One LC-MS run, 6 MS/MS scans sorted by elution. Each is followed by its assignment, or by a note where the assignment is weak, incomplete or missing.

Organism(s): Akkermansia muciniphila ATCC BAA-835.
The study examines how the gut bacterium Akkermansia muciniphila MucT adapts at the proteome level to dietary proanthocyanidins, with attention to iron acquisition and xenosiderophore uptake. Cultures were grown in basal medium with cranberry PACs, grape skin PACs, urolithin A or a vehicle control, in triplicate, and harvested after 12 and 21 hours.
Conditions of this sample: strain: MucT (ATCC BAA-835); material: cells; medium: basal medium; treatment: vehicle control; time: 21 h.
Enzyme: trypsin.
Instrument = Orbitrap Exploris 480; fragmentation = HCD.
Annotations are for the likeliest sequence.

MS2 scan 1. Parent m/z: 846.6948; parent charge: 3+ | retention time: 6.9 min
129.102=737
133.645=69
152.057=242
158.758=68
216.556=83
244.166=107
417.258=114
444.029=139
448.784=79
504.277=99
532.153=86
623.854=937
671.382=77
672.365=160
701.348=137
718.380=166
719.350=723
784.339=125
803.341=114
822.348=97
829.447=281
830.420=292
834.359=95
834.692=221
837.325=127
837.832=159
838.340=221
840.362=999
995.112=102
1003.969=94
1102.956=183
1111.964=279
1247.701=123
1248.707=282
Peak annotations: none
Shortlist: no confident match

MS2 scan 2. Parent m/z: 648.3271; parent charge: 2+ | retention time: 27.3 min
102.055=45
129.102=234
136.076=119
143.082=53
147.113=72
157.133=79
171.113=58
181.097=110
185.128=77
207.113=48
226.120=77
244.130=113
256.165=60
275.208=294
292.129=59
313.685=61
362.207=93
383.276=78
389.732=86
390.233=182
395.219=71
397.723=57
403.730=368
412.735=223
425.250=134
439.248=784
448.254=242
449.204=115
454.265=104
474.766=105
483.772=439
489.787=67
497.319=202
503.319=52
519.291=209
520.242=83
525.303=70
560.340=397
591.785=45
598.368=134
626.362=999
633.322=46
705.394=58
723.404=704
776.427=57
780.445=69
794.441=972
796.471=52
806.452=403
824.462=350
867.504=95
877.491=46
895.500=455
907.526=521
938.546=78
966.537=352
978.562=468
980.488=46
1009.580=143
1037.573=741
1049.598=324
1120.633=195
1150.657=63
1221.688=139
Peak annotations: 147.113 y1, 980.488 y8, 591.785 y10^2, 129.102 y1-H2O, 102.055 imm. E
Shortlist:
#1 ICVGFKADEWK [speculative]

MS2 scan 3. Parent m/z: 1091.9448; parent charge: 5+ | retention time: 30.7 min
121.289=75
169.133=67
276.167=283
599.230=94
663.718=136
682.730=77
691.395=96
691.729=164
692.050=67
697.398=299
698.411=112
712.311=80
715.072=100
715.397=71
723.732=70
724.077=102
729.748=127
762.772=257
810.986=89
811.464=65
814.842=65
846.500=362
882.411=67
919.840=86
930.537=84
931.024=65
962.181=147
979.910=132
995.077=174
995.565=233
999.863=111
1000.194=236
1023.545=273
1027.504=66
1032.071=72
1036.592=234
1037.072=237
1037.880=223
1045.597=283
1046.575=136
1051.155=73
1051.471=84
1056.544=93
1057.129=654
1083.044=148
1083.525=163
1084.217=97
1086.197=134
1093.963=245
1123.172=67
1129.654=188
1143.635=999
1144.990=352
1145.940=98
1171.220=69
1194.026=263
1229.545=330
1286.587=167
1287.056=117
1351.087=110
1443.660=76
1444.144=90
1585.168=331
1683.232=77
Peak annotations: none
Shortlist: unidentified

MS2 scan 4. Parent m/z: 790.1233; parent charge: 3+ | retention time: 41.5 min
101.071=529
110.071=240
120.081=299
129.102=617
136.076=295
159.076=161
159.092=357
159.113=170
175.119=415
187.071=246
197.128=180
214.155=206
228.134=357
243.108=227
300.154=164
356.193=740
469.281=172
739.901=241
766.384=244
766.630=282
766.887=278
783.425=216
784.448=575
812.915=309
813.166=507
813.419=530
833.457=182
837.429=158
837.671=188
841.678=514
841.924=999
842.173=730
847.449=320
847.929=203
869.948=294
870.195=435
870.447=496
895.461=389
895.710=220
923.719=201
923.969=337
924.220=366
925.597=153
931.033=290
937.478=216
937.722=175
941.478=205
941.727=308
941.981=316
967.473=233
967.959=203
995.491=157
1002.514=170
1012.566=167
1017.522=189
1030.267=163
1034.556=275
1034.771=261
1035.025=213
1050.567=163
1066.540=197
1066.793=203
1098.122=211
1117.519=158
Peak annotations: none
Shortlist: none found

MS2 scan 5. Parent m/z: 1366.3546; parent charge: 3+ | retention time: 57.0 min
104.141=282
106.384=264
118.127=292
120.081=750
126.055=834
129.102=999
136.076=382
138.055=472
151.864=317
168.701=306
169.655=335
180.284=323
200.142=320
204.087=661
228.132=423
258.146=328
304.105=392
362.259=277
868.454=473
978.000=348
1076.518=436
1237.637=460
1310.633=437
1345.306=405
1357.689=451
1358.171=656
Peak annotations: none
Shortlist: unassigned

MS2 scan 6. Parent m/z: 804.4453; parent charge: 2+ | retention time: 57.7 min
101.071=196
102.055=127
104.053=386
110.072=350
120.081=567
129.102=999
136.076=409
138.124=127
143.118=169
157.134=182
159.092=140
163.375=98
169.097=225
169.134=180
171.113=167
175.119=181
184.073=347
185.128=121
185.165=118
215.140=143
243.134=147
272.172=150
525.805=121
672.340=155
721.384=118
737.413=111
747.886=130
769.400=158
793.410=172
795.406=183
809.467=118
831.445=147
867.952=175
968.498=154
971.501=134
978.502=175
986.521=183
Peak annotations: none
Shortlist: unidentified